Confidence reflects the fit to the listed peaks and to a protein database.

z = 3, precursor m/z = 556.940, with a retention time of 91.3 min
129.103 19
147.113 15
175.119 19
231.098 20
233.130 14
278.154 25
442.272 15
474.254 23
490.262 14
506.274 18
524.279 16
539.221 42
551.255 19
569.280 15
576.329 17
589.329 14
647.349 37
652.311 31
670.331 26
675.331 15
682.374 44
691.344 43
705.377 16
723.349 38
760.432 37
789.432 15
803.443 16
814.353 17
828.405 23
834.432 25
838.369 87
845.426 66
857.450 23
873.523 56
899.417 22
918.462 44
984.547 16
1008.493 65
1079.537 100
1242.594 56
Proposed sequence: TEVPYAYYLHEQR
Est. probability: 99%
Modifications: none
Elemental formula: C77H109N19O23
Share of listed intensity explained: 37%
Observed mass: 1667.798 Da
Residues whose order the peaks leave open: T1-E2, H10-Q12
Assigned peaks: 175.12 y1; 231.10 b2; 551.26 p-NH3+++; 569.28 y4; 670.33 y10++; 682.37 y5; 828.41 y6-NH3; 845.43 y6; 1008.49 y7; 1079.54 y8; 1242.59 y9

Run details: Species in the dataset: Homo sapiens and Toxoplasma gondii RH. Conditions of this sample: strain: RH AP2XII-1 mAID / AP2XI-2 mAID; material: infected human foreskin fibroblast cells; genotype: AP2XII-1 and AP2XI-2 conditional double knockdown (auxin-inducible degron); treatment: indole-3-acetic acid (AP2 depletion); time: 48 h; medium: DMEM with 10% fetal bovine serum. The proteins underwent trypsin digestion. The mass spectrometer was Q Exactive HF.